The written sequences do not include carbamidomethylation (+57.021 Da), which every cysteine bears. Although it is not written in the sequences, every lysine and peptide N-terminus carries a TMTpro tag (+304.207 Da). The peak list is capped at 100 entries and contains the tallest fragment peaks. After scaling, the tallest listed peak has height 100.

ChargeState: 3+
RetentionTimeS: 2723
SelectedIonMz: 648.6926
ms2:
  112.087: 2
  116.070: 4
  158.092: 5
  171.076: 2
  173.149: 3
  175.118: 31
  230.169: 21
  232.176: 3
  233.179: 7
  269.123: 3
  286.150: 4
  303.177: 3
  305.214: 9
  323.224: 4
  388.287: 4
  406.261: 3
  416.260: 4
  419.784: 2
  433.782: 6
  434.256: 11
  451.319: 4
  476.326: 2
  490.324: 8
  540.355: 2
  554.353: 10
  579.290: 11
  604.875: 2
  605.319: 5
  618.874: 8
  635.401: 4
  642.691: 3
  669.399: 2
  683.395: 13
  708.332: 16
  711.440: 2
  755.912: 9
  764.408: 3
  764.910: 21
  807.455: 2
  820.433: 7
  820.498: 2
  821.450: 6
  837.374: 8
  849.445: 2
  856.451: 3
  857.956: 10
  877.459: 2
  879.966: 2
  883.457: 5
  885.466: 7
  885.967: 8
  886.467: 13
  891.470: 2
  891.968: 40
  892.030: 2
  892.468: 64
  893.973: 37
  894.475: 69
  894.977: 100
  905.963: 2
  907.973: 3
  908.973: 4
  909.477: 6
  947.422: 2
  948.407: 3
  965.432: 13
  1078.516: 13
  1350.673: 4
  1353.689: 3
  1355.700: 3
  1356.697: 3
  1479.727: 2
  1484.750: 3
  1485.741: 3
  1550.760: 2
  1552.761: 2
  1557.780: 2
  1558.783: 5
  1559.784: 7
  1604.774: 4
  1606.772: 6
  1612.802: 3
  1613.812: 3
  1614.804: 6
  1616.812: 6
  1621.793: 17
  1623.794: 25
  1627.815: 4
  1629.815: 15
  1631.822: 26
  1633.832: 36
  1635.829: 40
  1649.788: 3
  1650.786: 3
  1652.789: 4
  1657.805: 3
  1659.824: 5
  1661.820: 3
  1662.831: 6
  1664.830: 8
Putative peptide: EKLQEEM[Dioxidation]LQR
How sure: fairly high
Other candidates: none
Modifications: dioxidation on M7
Molecular formula: C70[13C]14H144N18[15N]4O27S
Monoisotopic mass: 1943.0643 Da
Mass error: -4.3 ppm
Share of listed intensity explained: 23%
Backbone bonds with an ion: 9 of 9
Species: Homo sapiens
What each peak is: 175.118 (y1), 764.910 (b7++), 708.332 (y5), 683.395 (b6++), 965.432 (y7), 1078.516 (y8), 579.290 (y4), 434.256 (b1), 554.353 (b4++), 755.912 (y9++), 305.214 (tag ion), 490.324 (b3++), 618.874 (b5++), 837.374 (y6), 433.782 (b2++), 821.450 (b8++), 158.092 (y1-NH3), 286.150 (y2-NH3), 416.260 (y3), 642.691 (prec-H2O+++), 948.407 (y7-NH3), 303.177 (y2), 406.261 (a1), 112.087 (imm(R-NH3)), 947.422 (y7-H2O)

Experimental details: Taxon: Homo sapiens. enzyme=trypsin. MS/MS on Orbitrap Exploris 480, fragmentation by HCD.